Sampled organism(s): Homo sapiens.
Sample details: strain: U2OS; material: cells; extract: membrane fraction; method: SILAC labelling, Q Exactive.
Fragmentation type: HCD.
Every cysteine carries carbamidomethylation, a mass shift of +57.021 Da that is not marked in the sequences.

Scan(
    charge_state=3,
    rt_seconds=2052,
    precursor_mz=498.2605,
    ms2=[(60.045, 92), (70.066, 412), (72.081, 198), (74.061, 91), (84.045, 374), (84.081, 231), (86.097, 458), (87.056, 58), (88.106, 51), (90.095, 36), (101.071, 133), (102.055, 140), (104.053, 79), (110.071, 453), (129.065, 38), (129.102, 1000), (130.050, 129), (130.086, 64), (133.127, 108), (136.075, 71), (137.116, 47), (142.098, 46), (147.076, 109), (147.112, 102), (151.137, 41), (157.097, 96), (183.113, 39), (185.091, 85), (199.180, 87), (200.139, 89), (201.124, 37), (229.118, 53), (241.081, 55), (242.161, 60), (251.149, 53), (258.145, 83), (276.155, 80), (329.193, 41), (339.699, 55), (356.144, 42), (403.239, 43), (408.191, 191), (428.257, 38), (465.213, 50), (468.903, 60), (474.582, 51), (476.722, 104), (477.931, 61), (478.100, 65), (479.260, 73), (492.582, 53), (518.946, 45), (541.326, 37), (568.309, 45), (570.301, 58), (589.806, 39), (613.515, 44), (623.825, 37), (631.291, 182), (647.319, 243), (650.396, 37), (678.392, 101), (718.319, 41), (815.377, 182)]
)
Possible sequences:
1) AKDLLHPSPEEEK (prob. 99%)
Elemental formula: C65H105N17O23
Precursor mass error: +1.8 ppm
Share of listed intensity explained: 74%
From protein: Small ribosomal subunit protein eS27 (RPS27, P42677)
Residues: 4-16
Organism: Homo sapiens
Neutral mass: 1491.760 Da
Assigned peaks: 60.045 is Imm-S, 70.066 is Imm-P, 74.061 is y1++, 84.045 is Imm-E-H2O, 84.081 is Imm-K-NH3, 86.097 is Imm-L/I, 102.055 is Imm-E, 110.071 is Imm-H, 129.102 is y1-H2O, 130.086 is y1-NH3, 147.112 is y1, 157.097 is internal PS-CO, 183.113 is b2-NH3, 185.091 is internal PS, 200.139 is b2, 201.124 is internal DL-CO, 229.118 is internal DL, 251.149 is internal LH, 258.145 is y2-H2O, 276.155 is y2, 339.699 is b6++, 356.144 is internal PEE, 408.191 is y7++, 474.582 is y12+++, 476.722 is y8++, 479.260 is internal DLLH, 492.582 is p-NH3+++, 541.326 is b5, 589.806 is y10++, 631.291 is y5, 647.319 is y11++, 650.396 is a6, 678.392 is b6, 718.319 is y6, 815.377 is y7